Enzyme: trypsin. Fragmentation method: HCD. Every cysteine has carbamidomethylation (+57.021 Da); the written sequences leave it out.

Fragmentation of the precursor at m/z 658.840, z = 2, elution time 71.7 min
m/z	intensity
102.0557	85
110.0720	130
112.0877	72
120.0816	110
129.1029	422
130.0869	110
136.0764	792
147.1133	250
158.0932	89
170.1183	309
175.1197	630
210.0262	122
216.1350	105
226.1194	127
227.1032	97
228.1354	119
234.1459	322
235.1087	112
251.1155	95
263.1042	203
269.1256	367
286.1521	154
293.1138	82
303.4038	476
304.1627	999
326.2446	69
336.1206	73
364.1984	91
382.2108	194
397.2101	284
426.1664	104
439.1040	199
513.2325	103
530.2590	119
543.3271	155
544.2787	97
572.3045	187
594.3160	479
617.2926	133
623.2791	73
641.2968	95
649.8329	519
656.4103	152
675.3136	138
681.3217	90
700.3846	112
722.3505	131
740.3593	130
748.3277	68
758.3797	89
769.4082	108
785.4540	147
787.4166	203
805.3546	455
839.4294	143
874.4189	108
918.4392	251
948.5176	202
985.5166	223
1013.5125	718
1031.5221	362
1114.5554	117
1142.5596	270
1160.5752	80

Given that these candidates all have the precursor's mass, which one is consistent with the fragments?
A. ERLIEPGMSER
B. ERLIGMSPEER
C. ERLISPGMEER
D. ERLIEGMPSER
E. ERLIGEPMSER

Answer: B
b and y ion matches: 9 for A, 14 for B, 9 for C, 9 for D and 10 for E.

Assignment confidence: 99%
Assignments: y2 = 304.1627; b9 = 1013.5125; y1 = 175.1197; prec-H2O²⁺ = 649.8329; y10²⁺ = 594.3160; y7 = 805.3546; b2-NH3 = 269.1256; y9 = 1031.5221; b10 = 1142.5596; y8 = 918.4392; a9 = 985.5166; b7 = 787.4166; b3-NH3 = 382.2108; b2 = 286.1521; y5 = 617.2926; y4 = 530.2590; a10 = 1114.5554; b6 = 700.3846; b7-H2O = 769.4082; y4-NH3 = 513.2325; internal PE = 227.1032; y1-NH3 = 158.0932; a1 = 102.0557; Imm-R-NH3 = 112.0877; y6 = 748.3277